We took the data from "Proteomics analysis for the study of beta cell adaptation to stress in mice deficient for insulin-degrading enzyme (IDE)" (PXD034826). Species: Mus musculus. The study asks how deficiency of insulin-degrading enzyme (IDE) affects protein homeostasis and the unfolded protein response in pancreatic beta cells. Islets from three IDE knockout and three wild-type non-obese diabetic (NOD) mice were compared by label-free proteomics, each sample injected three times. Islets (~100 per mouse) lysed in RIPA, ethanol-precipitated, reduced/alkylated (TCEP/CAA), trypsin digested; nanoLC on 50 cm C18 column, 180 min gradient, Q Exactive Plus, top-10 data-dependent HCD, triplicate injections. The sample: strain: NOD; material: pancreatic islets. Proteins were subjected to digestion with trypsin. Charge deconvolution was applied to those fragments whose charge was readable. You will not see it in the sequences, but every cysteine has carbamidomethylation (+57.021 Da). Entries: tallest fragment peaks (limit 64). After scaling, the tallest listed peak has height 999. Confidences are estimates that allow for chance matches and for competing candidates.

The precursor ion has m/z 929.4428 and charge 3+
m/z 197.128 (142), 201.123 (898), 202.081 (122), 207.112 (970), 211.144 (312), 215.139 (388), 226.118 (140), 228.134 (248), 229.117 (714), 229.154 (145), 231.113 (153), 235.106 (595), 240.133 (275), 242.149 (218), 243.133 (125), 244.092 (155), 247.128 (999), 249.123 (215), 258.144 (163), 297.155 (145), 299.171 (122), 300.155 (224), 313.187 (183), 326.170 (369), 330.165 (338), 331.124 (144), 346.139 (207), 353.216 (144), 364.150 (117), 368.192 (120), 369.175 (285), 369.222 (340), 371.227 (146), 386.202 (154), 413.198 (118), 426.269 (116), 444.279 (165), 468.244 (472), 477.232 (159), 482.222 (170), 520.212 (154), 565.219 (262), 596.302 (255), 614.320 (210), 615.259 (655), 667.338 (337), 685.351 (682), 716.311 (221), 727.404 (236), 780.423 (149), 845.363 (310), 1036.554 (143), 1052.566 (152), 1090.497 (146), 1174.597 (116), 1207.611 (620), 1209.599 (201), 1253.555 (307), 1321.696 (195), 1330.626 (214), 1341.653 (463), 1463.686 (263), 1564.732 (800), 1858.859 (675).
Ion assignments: y2 247.13; b2 235.11; b5 565.22; b11 1253.56; b13 1463.69; b14 1564.73; y2-H2O 229.12; a2 207.11; int. PID 326.17; int. TLD 330.17; int. SNE 331.12; int. DFT-H2O 346.14; int. DFT 364.15; int. PIDS 413.20; int. DFTL 477.23; int. PIDSSD 615.26
What it could be: {"SFSNECLGTTRPITPIDSSDFTLDI": "90%"}
Modified residues: only the fixed ones; Formula: C120H188N30O44S; Precursor error: -1.8 ppm; Matched intensity: 37%; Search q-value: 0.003; Protein's organism: Mus musculus; Termini: one end was not made by the enzyme